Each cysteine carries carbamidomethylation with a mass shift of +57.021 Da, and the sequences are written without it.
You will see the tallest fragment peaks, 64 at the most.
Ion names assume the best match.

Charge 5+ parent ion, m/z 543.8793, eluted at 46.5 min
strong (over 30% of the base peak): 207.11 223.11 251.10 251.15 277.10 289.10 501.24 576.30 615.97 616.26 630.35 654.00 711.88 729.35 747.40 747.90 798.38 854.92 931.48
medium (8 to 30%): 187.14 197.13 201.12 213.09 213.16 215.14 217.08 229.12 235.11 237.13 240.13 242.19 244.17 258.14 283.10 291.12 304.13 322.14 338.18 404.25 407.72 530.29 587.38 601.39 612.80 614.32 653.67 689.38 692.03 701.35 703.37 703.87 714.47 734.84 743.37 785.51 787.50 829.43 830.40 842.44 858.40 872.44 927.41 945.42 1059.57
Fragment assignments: y12 2+ 711.88, y11 2+ 630.35, y5 576.30, b6 729.35, y13 2+ iso1 747.90, y13 2+ 747.40, y8 931.48, internal-TRNE 501.24, y6 689.38, y9 2+ 530.29, y15 2+ 872.44, a2 201.12, a6 701.35, internal-SYA 322.14, y12-NH3 2+ iso1 703.87, b2 229.12, y12-NH3 2+ 703.37, b7 842.44, y9 1059.57, y3 404.25, y2-H2O 258.14, internal-SYA-H2O 304.13
Call: IDTRNELESYAYSLKNQIGDKEK via the M+1 peak
Confidence: 90%
Other contenders: none close
Formula: C117H188N32O42 | Monoisotopic mass: 2713.3559 Da | Backbone bonds with an ion: 12 of 22 | Taxon: Homo sapiens | Order not shown by the fragments: I1-D2, T3-E6, S9-Y10, S13-L14, N16-Q17, G19-D20, K21-K23

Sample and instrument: The sample originates from Homo sapiens. Peptides were generated by digestion with trypsin. The data were collected using HCD fragmentation.